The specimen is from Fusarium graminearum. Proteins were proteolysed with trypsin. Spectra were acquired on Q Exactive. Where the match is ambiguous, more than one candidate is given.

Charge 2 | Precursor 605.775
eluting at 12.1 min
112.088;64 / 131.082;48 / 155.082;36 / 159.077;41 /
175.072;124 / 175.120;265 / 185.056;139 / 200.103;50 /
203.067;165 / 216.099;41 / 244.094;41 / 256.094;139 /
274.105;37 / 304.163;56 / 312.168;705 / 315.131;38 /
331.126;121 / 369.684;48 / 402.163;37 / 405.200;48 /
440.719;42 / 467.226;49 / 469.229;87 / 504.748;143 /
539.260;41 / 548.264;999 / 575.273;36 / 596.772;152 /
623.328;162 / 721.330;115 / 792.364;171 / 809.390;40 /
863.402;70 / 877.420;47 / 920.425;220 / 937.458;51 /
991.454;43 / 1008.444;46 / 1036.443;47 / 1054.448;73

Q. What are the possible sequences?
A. DSAGAADYRER
Confidence: very strong, 99%
Other candidates: none

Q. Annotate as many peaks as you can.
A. 548.264 (y10^2), 175.120 (y1), 920.425 (y8-NH3), 792.364 (y6-NH3), 203.067 (b2), 623.328 (y4), 596.772 (p-H2O^2), 504.748 (y9^2), 256.094 (b3-H2O), 185.056 (b2-H2O), 175.072 (a2), 331.126 (b4), 721.330 (y5-NH3), 469.229 (y8^2), 863.402 (y7-NH3), 112.088 (imm(R-NH3)), 304.163 (y2), 937.458 (y8), 200.103 (internal-AGA), 369.684 (y5^2), 131.082 (internal-SA-CO), 405.200 (y6^2), 1036.443 (b10), 1008.444 (a10), 991.454 (y9-NH3), 440.719 (y7^2), 539.260 (y10-H2O^2), 216.099 (internal-SAG), 159.077 (internal-SA), 809.390 (y6), 315.131 (internal-GAAD), 274.105 (b3), 402.163 (b5)

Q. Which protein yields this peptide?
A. Survival protein SurE-like phosphatase/nucleotidase domain-containing protein (MDCFG202_LOCUS31868, A0A8H3Q612, Gibberella zeae), residues 538 to 548 (other genes whose proteins hold it: 1).